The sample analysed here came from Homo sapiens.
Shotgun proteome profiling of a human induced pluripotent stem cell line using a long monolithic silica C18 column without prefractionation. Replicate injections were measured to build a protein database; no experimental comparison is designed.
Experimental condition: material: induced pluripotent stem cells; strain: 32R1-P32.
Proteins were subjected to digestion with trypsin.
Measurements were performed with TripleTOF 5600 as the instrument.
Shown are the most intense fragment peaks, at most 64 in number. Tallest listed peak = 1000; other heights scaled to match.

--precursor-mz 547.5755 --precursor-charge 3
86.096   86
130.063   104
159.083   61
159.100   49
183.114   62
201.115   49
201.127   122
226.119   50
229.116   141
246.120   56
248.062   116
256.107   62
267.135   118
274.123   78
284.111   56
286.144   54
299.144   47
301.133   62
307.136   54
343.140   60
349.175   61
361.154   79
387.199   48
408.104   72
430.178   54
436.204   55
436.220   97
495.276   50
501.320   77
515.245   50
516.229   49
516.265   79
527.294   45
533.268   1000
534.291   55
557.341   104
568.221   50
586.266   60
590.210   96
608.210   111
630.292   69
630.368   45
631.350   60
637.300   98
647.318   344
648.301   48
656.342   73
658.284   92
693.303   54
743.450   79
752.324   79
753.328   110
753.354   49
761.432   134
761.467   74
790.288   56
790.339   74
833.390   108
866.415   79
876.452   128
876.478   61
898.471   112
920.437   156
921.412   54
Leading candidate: LSC[Carbamidomethyl]SC[Carbamidomethyl]ISWNPSSSR
Conf.: high, 99%
Other candidates: none in contention
Mass error: -2.2 ppm
Explained intensity: 45%
Backbone bonds with an ion: 8 of 13
Protein match: Nucleoporin SEH1 (SEH1L, Q96EE3)
Position in protein: 163-176
Organism: Homo sapiens
Neutral mass: 1639.705 Da
Order not fixed by the main ion series: L1-S2, S4-C5, S11-R14
Annotation: 86.10 (imm. L/I) | 183.11 (b2-H2O) | 201.13 (b2) | 267.14 (y5++) | 274.12 (int(C[Carbamidomethyl]I)) | 343.14 (b3-H2O) | 361.15 (b3) | 408.10 (int(C[Carbamidomethyl]SC[Carbamidomethyl])) | 430.18 (b4-H2O) | 436.22 (y4) | 533.27 (y5) | 590.21 (b5-H2O) | 608.21 (b5) | 630.29 (y6-NH3) | 647.32 (y6) | 833.39 (y7) | 920.44 (y8)